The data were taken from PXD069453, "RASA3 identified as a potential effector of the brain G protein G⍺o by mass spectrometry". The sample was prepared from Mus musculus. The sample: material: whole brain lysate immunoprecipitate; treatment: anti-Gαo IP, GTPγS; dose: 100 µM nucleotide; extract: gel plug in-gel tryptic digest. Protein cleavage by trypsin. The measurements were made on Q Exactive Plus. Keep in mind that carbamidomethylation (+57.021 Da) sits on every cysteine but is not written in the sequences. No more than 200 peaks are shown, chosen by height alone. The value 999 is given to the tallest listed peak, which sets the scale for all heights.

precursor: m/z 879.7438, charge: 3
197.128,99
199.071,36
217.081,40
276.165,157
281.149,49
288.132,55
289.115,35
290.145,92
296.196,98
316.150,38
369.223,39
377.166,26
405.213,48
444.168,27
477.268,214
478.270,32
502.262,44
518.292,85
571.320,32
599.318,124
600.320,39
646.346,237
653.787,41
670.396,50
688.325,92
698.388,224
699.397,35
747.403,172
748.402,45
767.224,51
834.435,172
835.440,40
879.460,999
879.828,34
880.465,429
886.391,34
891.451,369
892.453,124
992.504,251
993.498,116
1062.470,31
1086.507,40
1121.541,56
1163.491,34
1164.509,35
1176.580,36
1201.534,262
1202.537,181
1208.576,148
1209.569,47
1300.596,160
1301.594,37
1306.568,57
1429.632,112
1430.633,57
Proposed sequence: SDISERPSVDDVESETGSTGALETR, 0.99
Modified residues: none
Calculated mass: 2636.2049 Da
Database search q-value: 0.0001
Stretches of unproven order: S1-I3, S4-R6, P7-D10, G20-A21, T24-R25
Peak labels: 199.07 (int SE-H2O) | 217.08 (int SE) | 276.17 (y2) | 316.15 (b3) | 405.21 (y3) | 518.29 (y4) | 571.32 (y5-H2O) | 646.35 (y6) | 688.33 (b6) | 747.40 (y7) | 748.40 (y7 iso1) | 834.44 (y8) | 835.44 (y8 iso1) | 891.45 (y9) | 892.45 (y9 iso1) | 992.50 (y10) | 1086.51 (b10) | 1121.54 (y11) | 1201.53 (b11) | 1202.54 (b11 iso1) | 1208.58 (y12) | 1209.57 (y12 iso1) | 1300.60 (b12) | 1301.59 (b12 iso1) | 1429.63 (b13) | 1430.63 (b13 iso1)